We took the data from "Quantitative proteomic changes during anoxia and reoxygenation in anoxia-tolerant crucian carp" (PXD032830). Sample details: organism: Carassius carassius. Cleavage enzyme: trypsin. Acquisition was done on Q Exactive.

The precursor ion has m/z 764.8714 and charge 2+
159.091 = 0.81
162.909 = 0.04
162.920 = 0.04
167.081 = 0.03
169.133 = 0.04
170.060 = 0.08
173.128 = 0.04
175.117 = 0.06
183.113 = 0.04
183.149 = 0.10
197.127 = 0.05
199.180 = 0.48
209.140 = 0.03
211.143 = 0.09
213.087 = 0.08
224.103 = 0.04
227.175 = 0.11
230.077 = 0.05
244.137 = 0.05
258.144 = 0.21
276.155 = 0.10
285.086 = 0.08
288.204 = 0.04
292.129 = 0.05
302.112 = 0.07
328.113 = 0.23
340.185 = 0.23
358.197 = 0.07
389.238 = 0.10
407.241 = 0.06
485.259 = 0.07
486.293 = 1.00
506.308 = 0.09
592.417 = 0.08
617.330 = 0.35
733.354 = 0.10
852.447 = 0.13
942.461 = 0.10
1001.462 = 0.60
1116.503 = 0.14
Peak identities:
276.155  y2 +EK
389.238  y3 +L
486.293  y4 +P
617.330  y5 +M
1001.462  y9
1116.503  y10 +D
227.175  b2 +IL
258.144  y2-H2O
199.180  a2
183.149  int(PL-CO)
211.143  int(PL)
213.087  int(PD)
302.112  int(WD)
328.113  int(PDD)
340.185  int(PLE)
159.091  imm(W)
Candidates, best first:
* ILWDGPDDMPLEK, probability 0.99
Modifications: none
Formula: C69H105N15O22S
Calculated monoisotopic mass: 1527.7279 Da
Error: +0.2 ppm
Matched intensity: 77%
Bonds covered: 7 of 12
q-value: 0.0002
Residues the ladder does not order: G5-D8, E12-K13